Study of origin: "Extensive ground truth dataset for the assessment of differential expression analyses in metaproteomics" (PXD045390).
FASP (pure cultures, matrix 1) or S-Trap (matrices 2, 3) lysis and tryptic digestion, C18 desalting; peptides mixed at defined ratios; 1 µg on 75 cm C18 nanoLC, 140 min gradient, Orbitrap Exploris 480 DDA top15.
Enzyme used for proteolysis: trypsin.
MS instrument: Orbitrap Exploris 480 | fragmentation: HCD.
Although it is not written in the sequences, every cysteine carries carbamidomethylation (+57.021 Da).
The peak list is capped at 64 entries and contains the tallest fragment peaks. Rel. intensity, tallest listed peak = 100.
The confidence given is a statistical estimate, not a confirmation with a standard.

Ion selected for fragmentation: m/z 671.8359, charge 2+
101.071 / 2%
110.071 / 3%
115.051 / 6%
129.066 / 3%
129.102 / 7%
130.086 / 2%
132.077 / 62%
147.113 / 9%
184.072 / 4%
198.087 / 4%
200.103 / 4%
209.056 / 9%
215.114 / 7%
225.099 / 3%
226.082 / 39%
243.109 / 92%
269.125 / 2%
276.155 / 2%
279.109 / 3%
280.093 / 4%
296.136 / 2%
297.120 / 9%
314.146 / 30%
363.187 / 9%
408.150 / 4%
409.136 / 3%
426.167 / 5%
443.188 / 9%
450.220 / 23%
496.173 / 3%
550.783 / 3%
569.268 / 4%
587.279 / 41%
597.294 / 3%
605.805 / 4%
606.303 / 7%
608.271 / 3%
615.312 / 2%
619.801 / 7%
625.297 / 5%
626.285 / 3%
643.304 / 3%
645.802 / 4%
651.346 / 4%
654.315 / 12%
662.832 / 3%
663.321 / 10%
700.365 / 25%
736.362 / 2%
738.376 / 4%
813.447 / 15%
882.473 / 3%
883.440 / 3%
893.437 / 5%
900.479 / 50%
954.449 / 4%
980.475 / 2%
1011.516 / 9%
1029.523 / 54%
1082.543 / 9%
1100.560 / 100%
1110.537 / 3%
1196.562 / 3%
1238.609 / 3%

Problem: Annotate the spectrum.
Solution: 147.113 (y1+); 276.155 (y2+); 363.187 (y3+); 450.220 (y4+); 587.279 (y5+); 700.365 (y6+); 813.447 (y7+); 900.479 (y8+); 1029.523 (y9+); 1100.560 (y10+); 550.783 (y10++); 243.109 (b2+); 314.146 (b3+); 443.188 (b4+); 643.304 (b6+); 980.475 (b9+); 1196.562 (b11+); 129.102 (y1-H2O+); 130.086 (y1-NH3+); 569.268 (y5-H2O+); 882.473 (y8-H2O+); 1011.516 (y9-H2O+); 1082.543 (y10-H2O+); 605.805 (y11-H2O++); 606.303 (y11-NH3++); 225.099 (b2-H2O+); 226.082 (b2-NH3+); 296.136 (b3-H2O+); 297.120 (b3-NH3+); 426.167 (b4-NH3+); 625.297 (b6-H2O+); 626.285 (b6-NH3+); 738.376 (b7-H2O+); 215.114 (a2+); 615.312 (a6+); 662.832 (precursor-H2O++); 663.321 (precursor-NH3++); 200.103 (int QA); 101.071 (imm Q); 110.071 (imm H)

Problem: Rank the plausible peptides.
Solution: NQAESLIHSSEK, probability 99%

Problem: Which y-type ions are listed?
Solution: y1, y2, y3, y4, y5, y6, y7, y8, y9 and y10.

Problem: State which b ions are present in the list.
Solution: b2, b3, b4, b6, b9 and b11.

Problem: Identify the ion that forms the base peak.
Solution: The annotation at m/z 1100.560 is y10+, which stands for the last 10 residues (AESLIHSSEK), charge 1+.